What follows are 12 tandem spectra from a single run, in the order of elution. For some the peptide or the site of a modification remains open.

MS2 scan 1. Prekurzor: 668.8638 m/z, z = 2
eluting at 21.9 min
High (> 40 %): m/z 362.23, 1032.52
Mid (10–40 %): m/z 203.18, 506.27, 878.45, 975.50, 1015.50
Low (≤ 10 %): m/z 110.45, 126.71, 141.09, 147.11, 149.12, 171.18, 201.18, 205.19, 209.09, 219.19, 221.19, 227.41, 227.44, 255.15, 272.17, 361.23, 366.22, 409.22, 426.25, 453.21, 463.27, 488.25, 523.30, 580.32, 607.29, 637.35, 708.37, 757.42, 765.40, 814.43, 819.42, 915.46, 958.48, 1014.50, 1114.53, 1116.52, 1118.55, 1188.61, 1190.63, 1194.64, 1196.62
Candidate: [iTRAQ8plex]-GPP[Oxidation]GAGGPPGPR (probable, 90%)
PTMs: an iTRAQ 8-plex tag on the N-terminus and oxidation on P3 | Formula: C51[13C]7H93N18[15N]O17 | Share of listed intensity explained: 44% | Precursor neutral mass: 1335.713 Da | Order taken from the database: P9-G10, P11-R12
Ions assigned: y2 (272.17) | y4 (426.25) | y5 (523.30) | y6 (580.32) | y7 (637.35) | y8 (708.37) | y9 (765.40) | y10 (878.45) | y11 (975.50) | y11++ (488.25) | b1 (362.23) | b6 (757.42) | b7 (814.43) | y2-NH3 (255.15) | y4-NH3 (409.22) | y5-NH3 (506.27) | y11-NH3 (958.48) | PP[Oxidation]GAGG internal (453.21)

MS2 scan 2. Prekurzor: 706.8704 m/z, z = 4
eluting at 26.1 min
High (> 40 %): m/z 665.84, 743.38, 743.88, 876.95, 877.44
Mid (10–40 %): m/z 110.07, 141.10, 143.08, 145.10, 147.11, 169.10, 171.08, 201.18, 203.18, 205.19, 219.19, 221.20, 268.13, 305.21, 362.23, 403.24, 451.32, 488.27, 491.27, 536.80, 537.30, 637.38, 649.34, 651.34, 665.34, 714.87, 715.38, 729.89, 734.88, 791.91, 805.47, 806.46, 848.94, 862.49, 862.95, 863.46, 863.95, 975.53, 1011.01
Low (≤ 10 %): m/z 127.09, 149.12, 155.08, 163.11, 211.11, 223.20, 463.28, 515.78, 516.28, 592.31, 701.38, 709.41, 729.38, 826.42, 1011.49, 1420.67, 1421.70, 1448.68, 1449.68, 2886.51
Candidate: [iTRAQ8plex]-GETGPAGRP[Oxidation]GEVGPP[Oxidation]GPP[Oxidation]GPAGEK[iTRAQ8plex] (likely, 70%) or anything else (unlikely, 30%)
Precursor neutral mass: 2823.452 Da
Ions assigned: y1 (451.32) | y3 (637.38) | y5 (805.47) | y5++ (403.24) | y6 (862.49) | y7 (975.53) | y7++ (488.27) | y8++ (536.80) | b1 (362.23) | b2 (491.27) | b4 (649.34) | b8++ (515.78) | b11++ (665.34) | b12++ (714.87) | b13++ (743.38) | b14++ (791.91) | b16++ (876.95) | b10-NH3++ (592.31) | b13-NH3++ (734.88) | a2 (463.28) | GPP[Oxidation] internal (268.13) | tag ion (305.21) | b8++ isotope (516.28) | y8++ isotope (537.30) | b11++ isotope (665.84) | b12++ isotope (715.38) | b13++ isotope (743.88) | b16++ isotope (877.44)

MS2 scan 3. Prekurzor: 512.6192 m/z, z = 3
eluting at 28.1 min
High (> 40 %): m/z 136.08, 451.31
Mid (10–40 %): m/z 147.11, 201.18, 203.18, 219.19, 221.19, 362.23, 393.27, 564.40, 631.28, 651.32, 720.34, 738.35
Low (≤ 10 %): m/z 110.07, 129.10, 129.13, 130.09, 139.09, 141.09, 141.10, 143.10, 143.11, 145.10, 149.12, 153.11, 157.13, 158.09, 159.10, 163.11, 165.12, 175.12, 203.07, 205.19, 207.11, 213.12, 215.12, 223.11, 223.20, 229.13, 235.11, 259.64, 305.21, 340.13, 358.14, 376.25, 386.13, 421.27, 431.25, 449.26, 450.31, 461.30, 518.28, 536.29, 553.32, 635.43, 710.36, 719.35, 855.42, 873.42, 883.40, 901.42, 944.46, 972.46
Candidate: [iTRAQ8plex]-GSSN[Deamidated]SYAIK[iTRAQ8plex] (confident, 99%)
PTMs: an iTRAQ 8-plex tag on the N-terminus, deamidation on N4 and an iTRAQ 8-plex tag on K9 | Formula: C53[13C]14H110N16[15N]2O22 | Share of listed intensity explained: 58% | Precursor neutral mass: 1534.836 Da | Order taken from the database: none
Ions assigned: y1 (451.31) | y2 (564.40) | y3 (635.43) | b1 (362.23) | b2 (449.26) | b3 (536.29) | b4 (651.32) | b5 (738.35) | b6 (901.42) | b7 (972.46) | b2-H2O (431.25) | b3-H2O (518.28) | b5-H2O (720.34) | b6-H2O (883.40) | a2 (421.27) | a5 (710.36) | a6 (873.42) | a7 (944.46) | SN[Deamidated] internal (203.07) | YA-CO internal (207.11) | YA internal (235.11) | imm(Y) (136.08) | tag ion (305.21)

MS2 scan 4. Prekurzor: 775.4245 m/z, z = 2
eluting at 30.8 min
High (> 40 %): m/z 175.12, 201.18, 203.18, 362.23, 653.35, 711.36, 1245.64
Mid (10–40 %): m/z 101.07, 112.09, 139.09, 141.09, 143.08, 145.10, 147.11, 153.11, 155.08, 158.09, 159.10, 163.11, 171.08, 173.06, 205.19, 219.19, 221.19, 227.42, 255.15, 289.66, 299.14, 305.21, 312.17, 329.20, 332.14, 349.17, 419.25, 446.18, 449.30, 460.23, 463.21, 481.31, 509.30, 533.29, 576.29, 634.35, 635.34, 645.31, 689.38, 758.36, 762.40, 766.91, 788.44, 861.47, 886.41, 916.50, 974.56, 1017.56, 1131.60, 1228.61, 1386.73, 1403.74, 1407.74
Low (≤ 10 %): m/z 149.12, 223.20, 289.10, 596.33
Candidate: [iTRAQ8plex]-NNTQVLINC[Propionamide]R (probable, 90%)
PTMs: an iTRAQ 8-plex tag on the N-terminus and propionamide on C9 | Formula: C57[13C]7H112N21[15N]O20S | Share of listed intensity explained: 31% | Precursor neutral mass: 1548.834 Da | Order taken from the database: none
Ions assigned: y1 (175.12) | y2 (349.17) | y3 (463.21) | y4 (576.29) | y5 (689.38) | y6 (788.44) | y7 (916.50) | y8 (1017.56) | y9 (1131.60) | b1 (419.25) | b2 (533.29) | b3 (634.35) | b4 (762.40) | b5 (861.47) | b6 (974.56) | y1-NH3 (158.09) | y2-NH3 (332.14) | y3-NH3 (446.18) | parent-NH3++ (766.91) | imm(Q) (101.07) | imm(R-NH3) (112.09)

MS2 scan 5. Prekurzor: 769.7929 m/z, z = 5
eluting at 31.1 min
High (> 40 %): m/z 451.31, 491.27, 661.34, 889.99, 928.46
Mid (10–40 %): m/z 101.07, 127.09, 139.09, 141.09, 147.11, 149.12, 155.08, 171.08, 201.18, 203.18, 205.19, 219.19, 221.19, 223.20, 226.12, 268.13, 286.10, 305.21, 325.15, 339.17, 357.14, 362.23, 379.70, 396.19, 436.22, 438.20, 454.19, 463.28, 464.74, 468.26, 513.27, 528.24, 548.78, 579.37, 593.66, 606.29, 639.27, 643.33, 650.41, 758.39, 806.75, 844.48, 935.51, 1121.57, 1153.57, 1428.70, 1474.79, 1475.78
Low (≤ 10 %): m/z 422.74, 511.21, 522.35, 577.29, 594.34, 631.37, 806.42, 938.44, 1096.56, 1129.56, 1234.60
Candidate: [iTRAQ8plex]-GEP[Oxidation]GPP[Oxidation]GPAGFAGPP[Oxidation]GADGQPGAK[iTRAQ8plex]GEP[Oxidation]GDAGAK[iTRAQ8plex] (unlikely, 35%) or anything else (likely, 65%)
Precursor neutral mass: 3843.928 Da
Ions assigned: y1 (451.31) | y2 (522.35) | y3 (579.37) | y4 (650.41) | y7 (935.51) | y7++ (468.26) | y9 (1121.57) | y13++ (889.99) | y13+++ (593.66) | y20+++ (806.42) | b1 (362.23) | b2 (491.27) | b4 (661.34) | b5 (758.39) | b7 (928.46) | b10 (1153.57) | b13 (1428.70) | b4-H2O (643.33) | a2 (463.28) | GP-CO internal (127.09) | GP internal (155.08) | P[Oxidation]G internal (171.08) | QP internal (226.12) | P[Oxidation]GP internal (268.13) | P[Oxidation]GAD internal (357.14) | P[Oxidation]GPP[Oxidation]G internal (438.20) | PP[Oxidation]GAD internal (454.19) | PP[Oxidation]GADG internal (511.21) | PGAK[iTRAQ8plex]GE internal (844.48) | imm(Q) (101.07) | y20+++ isotope (806.75)

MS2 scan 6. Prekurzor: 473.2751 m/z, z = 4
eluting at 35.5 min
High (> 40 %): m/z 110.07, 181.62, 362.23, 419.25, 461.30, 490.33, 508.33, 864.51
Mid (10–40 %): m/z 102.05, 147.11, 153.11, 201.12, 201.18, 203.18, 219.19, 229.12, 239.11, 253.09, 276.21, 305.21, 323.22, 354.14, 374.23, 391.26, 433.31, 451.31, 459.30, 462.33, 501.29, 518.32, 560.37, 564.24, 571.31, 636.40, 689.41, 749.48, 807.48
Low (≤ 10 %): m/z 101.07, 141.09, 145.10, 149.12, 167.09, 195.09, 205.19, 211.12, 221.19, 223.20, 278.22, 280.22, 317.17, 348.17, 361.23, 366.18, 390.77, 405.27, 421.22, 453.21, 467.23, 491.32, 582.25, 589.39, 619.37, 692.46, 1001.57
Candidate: unidentified
Precursor neutral mass: 1889.071 Da

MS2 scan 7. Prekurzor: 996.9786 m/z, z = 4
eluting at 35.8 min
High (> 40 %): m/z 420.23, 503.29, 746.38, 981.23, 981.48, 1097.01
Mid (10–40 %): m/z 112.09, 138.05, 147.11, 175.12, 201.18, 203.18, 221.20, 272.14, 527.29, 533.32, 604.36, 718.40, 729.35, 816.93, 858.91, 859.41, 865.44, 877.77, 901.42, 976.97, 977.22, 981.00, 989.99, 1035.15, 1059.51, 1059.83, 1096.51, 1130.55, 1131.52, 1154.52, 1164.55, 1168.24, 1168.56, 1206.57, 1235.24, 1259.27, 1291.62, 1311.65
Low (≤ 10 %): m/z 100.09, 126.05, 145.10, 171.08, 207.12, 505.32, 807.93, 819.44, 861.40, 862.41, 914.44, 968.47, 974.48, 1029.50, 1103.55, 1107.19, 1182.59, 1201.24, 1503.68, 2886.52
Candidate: [iTRAQ8plex]-DIANTPHELYRN[Deamidated]NYATM[Oxidation]RPDSTEIDQDTINR (likely, 70%) or [iTRAQ8plex]-DIANTPHELYRNNYATM[Oxidation]RPDSTEIDQDTINR with an M+1 precursor (unlikely, 15%) or anything else (unlikely, 15%)
Precursor neutral mass: 3983.885 Da
Ions assigned (top candidate): y1 (175.12) | y4 (503.29) | y6 (746.38) | y7 (861.40) | y8 (974.48) | y9 (1103.55) | y11 (1291.62) | y13 (1503.68) | b1 (420.23) | b2 (533.32) | b3 (604.36) | b4 (718.40) | b5 (819.44) | b7++ (527.29) | b8 (1182.59) | b11++ (807.93) | b12++ (865.44) | y2-NH3 (272.14) | y6-NH3 (729.35) | a2 (505.32) | imm(R-NH3) (112.09)

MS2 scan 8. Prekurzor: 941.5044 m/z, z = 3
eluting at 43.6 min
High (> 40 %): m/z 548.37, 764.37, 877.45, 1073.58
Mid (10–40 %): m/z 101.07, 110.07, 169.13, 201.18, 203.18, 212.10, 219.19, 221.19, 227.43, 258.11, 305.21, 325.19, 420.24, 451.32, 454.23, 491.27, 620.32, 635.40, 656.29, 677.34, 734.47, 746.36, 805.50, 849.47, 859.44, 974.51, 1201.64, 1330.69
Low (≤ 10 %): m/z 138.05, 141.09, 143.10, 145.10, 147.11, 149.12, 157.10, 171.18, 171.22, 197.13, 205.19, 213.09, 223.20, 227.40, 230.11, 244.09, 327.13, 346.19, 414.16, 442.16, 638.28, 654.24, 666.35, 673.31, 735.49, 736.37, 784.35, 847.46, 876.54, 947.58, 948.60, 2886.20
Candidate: [iTRAQ8plex]-DAEGSLPVQESDQTLAAAVSPK[iTRAQ8plex] with an M+1 precursor (confident, 98%)
PTMs: an iTRAQ 8-plex tag on the N-terminus and an iTRAQ 8-plex tag on K22 | Formula: C107[13C]14H201N31[15N]2O43 | Share of listed intensity explained: 68% | Precursor neutral mass: 2821.491 Da (M+1 peak) | Order taken from the database: E10-L15
Ions assigned: y1 (451.32) | y2 (548.37) | y3 (635.40) | y4 (734.47) | y5 (805.50) | y6 (876.54) | y7 (947.58) | b1 (420.24) | b2 (491.27) | b3 (620.32) | b4 (677.34) | b5 (764.37) | b6 (877.45) | b7 (974.51) | b8 (1073.58) | b9 (1201.64) | b5-H2O (746.36) | b6-H2O (859.44) | a5 (736.37) | PV-CO internal (169.13) | PV internal (197.13) | QT-H2O internal (212.10) | QT internal (230.11) | DQ internal (244.09) | PVQ internal (325.19) | PVQE internal (454.23) | imm(Q) (101.07) | tag ion (305.21)

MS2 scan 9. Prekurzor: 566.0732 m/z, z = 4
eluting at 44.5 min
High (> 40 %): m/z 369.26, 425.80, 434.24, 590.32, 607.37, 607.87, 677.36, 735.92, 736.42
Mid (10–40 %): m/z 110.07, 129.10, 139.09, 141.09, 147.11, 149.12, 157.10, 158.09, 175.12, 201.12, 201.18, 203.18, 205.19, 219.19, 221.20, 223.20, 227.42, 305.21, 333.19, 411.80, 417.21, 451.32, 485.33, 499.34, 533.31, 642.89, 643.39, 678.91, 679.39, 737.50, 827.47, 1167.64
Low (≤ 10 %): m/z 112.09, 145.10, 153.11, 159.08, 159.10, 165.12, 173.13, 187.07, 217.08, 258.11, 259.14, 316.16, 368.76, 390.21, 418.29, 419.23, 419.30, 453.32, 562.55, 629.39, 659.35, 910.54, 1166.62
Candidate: [iTRAQ8plex]-K[iTRAQ8plex]IFTDAADLSGVTGTR with an M+1 precursor (confident, 99%)
PTMs: an iTRAQ 8-plex tag on the N-terminus and an iTRAQ 8-plex tag on K1 | Formula: C85[13C]14H166N26[15N]2O31 | Share of listed intensity explained: 68% | Precursor neutral mass: 2260.264 Da (M+1 peak) | Order taken from the database: T4-D5, A7-D8, G14-T15
Ions assigned: y1 (175.12) | y3 (333.19) | y4 (434.24) | y5 (533.31) | y6 (590.32) | y7 (677.36) | b1++ (369.26) | b2++ (425.80) | b3++ (499.34) | b5++ (607.37) | b6++ (642.89) | b8++ (735.92) | y1-NH3 (158.09) | y2-NH3 (259.14) | y3-NH3 (316.16) | y4-NH3 (417.21) | y7-H2O (659.35) | b10-NH3++ (827.47) | GV-CO internal (129.10) | GV internal (157.10) | TG internal (159.08) | LS-CO internal (173.13) | DA internal (187.07) | LS internal (201.12) | TD internal (217.08) | DAA internal (258.11) | imm(R-NH3) (112.09) | b5++ isotope (607.87) | b6++ isotope (643.39) | b8++ isotope (736.42)

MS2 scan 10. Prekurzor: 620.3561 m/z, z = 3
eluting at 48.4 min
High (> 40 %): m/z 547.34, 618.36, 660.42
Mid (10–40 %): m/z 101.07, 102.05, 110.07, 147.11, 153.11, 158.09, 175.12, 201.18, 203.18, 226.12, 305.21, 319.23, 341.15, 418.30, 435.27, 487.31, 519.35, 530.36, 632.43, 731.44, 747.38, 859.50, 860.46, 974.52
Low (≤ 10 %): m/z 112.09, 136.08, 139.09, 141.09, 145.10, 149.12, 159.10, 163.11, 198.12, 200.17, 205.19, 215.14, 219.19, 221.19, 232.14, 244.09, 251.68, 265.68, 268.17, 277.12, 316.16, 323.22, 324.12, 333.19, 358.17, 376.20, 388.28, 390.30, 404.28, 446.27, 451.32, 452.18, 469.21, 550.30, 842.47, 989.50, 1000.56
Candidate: [iTRAQ8plex]-VE[Methyl]LPQDQLATLTGR (probable, 85%) or anything else (unlikely, 15%)
PTMs: an iTRAQ 8-plex tag on the N-terminus and methylation on E2 | Formula: C74[13C]7H139N22[15N]O26 | Share of listed intensity explained: 55% | Precursor neutral mass: 1858.046 Da | Order taken from the database: P4-Q5, A9-T10
Ions assigned: y1 (175.12) | y2 (232.14) | y3 (333.19) | y4 (446.27) | y6 (618.36) | y7 (731.44) | y8 (859.50) | y9 (974.52) | b1 (404.28) | b2 (547.34) | b3 (660.42) | b6 (1000.56) | y1-NH3 (158.09) | y3-NH3 (316.16) | y8-NH3 (842.47) | a2 (519.35) | a3 (632.43) | PQ-CO internal (198.12) | TL internal (215.14) | PQ internal (226.12) | QD internal (244.09) | PQD internal (341.15) | PQDQ internal (469.21) | imm(Q) (101.07) | imm(R-NH3) (112.09)

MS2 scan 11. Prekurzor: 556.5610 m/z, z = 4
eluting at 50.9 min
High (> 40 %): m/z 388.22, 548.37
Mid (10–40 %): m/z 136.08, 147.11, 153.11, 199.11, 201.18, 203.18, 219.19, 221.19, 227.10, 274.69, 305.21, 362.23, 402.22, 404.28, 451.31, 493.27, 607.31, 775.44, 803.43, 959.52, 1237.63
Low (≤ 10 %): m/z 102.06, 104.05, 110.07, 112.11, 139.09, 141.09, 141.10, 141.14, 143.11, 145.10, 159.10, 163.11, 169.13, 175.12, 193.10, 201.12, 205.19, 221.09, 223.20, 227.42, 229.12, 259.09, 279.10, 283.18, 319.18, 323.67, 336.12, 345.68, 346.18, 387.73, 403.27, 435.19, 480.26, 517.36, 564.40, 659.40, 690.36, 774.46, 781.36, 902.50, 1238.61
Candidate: [iTRAQ8plex]-GMNT[Dehydrated]LVGYDLVPEPK[iTRAQ8plex] (probable, 90%)
PTMs: an iTRAQ 8-plex tag on the N-terminus, dehydration on T4 and an iTRAQ 8-plex tag on K15 | Formula: C87[13C]14H163N23[15N]2O28S | Share of listed intensity explained: 41% | Precursor neutral mass: 2222.215 Da | Order taken from the database: Y8-D9, L10-V11, P12-E13
Ions assigned: y1 (451.31) | y2 (548.37) | y2++ (274.69) | y4 (774.46) | y4++ (387.73) | b1 (362.23) | b2 (493.27) | b3 (607.31) | b4 (690.36) | b5 (803.43) | b6 (902.50) | b7 (959.52) | b9 (1237.63) | y3-H2O (659.40) | a5 (775.44) | GYD internal (336.12) | VGYD internal (435.19) | imm(E) (102.06) | imm(M) (104.05) | imm(Y) (136.08)

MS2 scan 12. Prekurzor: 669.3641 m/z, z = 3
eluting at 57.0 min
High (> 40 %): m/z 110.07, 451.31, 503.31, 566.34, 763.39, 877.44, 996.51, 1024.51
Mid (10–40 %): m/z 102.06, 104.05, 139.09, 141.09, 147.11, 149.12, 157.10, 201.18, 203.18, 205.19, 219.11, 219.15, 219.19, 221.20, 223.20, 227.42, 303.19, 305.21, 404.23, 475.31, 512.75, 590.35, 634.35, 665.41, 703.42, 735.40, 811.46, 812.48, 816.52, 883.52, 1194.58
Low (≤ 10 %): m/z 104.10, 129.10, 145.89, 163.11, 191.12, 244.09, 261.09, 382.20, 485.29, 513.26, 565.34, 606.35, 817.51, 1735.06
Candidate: [iTRAQ8plex]-T[Dehydrated]VM[Oxidation]ENFVAFVDK[iTRAQ8plex] (probable, 85%) or anything else (unlikely, 15%)
PTMs: an iTRAQ 8-plex tag on the N-terminus, dehydration on T1, oxidation on M3 and an iTRAQ 8-plex tag on K12 | Formula: C78[13C]14H144N20[15N]2O25S | Share of listed intensity explained: 45% | Precursor neutral mass: 2005.070 Da | Order taken from the database: T1-M3
Ions assigned: y1 (451.31) | y2 (566.34) | y3 (665.41) | y4 (812.48) | y5 (883.52) | b3 (634.35) | b4 (763.39) | b5 (877.44) | b6 (1024.51) | a3 (606.35) | a4 (735.40) | a6 (996.51) | imm(E) (102.06) | imm(M) (104.05)

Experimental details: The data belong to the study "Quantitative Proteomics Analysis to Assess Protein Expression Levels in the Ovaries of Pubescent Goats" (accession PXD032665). Derived from Capra hircus. Conditions of this sample: strain: Anhui white goat; material: ovary; itraq mix: prepubertal and pubertal ovaries. enzyme=trypsin. Instrument = Q Exactive HF.